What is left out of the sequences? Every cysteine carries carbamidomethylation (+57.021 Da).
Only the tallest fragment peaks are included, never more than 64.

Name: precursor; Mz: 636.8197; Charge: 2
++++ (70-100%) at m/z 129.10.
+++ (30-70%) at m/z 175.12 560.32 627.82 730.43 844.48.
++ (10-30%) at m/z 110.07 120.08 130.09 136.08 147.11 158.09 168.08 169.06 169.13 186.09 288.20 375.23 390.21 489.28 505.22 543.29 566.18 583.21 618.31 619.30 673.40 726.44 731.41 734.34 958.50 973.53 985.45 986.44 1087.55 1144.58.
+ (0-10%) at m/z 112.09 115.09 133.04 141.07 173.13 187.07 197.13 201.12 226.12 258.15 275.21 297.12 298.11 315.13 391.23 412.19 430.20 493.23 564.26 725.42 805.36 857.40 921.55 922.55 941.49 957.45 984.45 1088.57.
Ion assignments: 175.12 y1, 288.20 y2, 375.23 y3, 489.28 y4, 560.32 y5, 673.40 y6, 730.43 y7, 844.48 y8, 958.50 y9, 1087.55 y10, 1144.58 y11, 186.09 b2, 315.13 b3, 985.45 b10, 543.29 y5-17, 941.49 y9-17, 168.08 b2-18, 169.06 b2-17, 297.12 b3-18, 298.11 b3-17, 583.21 b6-17, 158.09 a2, 627.82 parent-18^2, 173.13 SI-28 internal, 187.07 GE internal, 201.12 SI internal, 112.09 imm R-17
Proposed peptide: QGENNGLANSIR (confident)
Mods: none
Chemical formula: C50H85N19O20
Error: +2.4 ppm
Bonds covered: 11 of 11
Protein: Laminin subunit alpha-3 (LAMA3, Q16787)
Protein positions: 2014-2025
Measured neutral mass: 1271.625 Da

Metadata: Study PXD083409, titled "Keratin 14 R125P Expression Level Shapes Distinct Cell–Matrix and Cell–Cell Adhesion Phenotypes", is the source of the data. Taxon: Homo sapiens. The study asks how the expression level of the dominant keratin 14 R125P mutation, which causes epidermolysis bullosa simplex, reshapes the adhesome and matrisome. Integrin adhesion complexes were isolated from isogenic human keratinocyte lines expressing defined ratios of wild-type and mutant K14 and quantified by label-free spectral-count proteomics. Experimental condition: material: integrin adhesion complexes from keratinocytes; time: 72 h culture; extract: DTBP-crosslinked integrin adhesion complex isolation, in-gel trypsin digestion. The digestion used trypsin. Note that the instrument was Q Exactive HF.